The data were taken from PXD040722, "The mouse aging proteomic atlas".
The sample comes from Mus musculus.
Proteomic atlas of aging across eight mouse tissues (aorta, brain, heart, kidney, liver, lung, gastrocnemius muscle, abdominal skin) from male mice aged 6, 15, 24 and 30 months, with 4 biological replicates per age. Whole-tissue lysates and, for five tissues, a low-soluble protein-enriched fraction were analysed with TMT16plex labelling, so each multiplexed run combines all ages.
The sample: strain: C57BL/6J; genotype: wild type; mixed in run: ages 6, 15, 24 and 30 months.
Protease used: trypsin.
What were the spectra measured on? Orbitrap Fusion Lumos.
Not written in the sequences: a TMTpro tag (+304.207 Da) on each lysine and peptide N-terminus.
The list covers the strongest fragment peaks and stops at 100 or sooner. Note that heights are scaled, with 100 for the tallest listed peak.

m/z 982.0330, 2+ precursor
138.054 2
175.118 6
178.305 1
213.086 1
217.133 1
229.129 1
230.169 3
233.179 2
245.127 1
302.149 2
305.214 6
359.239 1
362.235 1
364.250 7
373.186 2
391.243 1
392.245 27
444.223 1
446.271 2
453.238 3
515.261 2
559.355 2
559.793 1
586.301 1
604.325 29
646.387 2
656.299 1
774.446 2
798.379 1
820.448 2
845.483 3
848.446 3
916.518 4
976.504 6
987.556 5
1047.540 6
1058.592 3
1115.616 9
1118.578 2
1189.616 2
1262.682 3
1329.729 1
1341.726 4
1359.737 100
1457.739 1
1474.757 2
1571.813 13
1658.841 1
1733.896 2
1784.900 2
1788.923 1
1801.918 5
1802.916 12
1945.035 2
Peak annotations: 1359.74 y(14), 604.33 b(3), 392.25 b(1), 1571.81 y(16), 1115.62 y(12), 364.25 a(1), 175.12 y(1), 1047.54 b(8), 976.50 b(7), 305.21 cleaved tag, 987.56 y(10), 1341.73 y(14)-H2O, 916.52 y(9), 1058.59 y(11), 1262.68 y(13), 848.45 b(5), 845.48 y(8), 446.27 y(4), 515.26 int. PFGAAA, 302.15 int. PFG, 1118.58 b(9), 559.36 y(5), 1474.76 y(15), 373.19 int. PFGA, 646.39 y(6), 820.45 a(5), 774.45 y(7), 1189.62 b(10), 444.22 int. PFGAA, 1457.74 y(15)-NH3, 359.24 y(3), 213.09 int. PD, 217.13 int. PF-CO, 229.13 y(2)-NH3, 245.13 int. PF
Suggested sequence: SPDPFGAAAAQSLSLAR 99%
Explained intensity: 85%
Protein match: TSC22 domain family protein 4 (Tsc22d4, Q9EQN3)
Species: Mus musculus
Measured neutral mass: 1962.051 Da
Stretches of unproven order: L15-A16